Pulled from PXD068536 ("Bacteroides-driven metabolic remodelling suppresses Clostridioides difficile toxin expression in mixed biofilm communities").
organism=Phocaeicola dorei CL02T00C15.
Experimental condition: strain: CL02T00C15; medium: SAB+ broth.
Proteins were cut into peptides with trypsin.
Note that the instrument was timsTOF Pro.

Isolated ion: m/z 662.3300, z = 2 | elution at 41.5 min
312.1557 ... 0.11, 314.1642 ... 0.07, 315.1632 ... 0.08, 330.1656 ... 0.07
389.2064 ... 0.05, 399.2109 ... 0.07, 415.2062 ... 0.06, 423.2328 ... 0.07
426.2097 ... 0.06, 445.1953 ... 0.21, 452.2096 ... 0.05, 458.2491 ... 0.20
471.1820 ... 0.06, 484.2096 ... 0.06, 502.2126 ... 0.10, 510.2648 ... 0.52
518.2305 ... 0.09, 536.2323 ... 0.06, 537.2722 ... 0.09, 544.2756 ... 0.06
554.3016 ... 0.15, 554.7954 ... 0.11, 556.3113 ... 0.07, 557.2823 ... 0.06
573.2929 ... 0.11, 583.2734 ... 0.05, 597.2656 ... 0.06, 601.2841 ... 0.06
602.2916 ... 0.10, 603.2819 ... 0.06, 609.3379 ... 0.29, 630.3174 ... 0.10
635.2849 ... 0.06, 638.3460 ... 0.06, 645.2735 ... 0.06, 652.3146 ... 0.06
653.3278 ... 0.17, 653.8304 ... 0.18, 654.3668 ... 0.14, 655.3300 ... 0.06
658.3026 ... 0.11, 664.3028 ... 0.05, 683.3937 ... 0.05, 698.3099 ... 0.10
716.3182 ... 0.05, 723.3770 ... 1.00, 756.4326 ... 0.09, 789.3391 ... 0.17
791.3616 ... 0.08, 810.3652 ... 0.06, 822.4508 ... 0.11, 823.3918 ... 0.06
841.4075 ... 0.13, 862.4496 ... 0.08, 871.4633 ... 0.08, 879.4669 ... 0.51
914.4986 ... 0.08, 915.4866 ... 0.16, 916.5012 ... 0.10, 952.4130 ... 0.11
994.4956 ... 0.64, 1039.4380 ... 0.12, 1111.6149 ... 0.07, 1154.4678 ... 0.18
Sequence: DTLN[+0.9840]GVNVSFTR (prob. 99%)
PTMs: deamidation on N4; Formula: C56H90N16O21; Calculated monoisotopic mass: 1322.6466 Da; Precursor error: -0.9 ppm; Bonds covered: 8 of 11; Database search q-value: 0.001; Stretches of unproven order: D1-T2, F10-R12
Matched peaks: 312.1557 -> b(3)-H2O, 330.1656 -> b(3), 423.2328 -> y(3), 445.1953 -> b(4), 484.2096 -> b(5)-H2O, 502.2126 -> b(5), 510.2648 -> y(4), 554.3016 -> y(10)(2+), 583.2734 -> b(6)-H2O, 601.2841 -> b(6), 609.3379 -> y(5), 653.3278 -> parent-H2O(2+), 653.8304 -> parent-H2O(2+) 13C, 698.3099 -> b(7)-NH3, 723.3770 -> y(6), 822.4508 -> y(7), 862.4496 -> y(8)-NH3, 879.4669 -> y(8), 994.4956 -> y(9)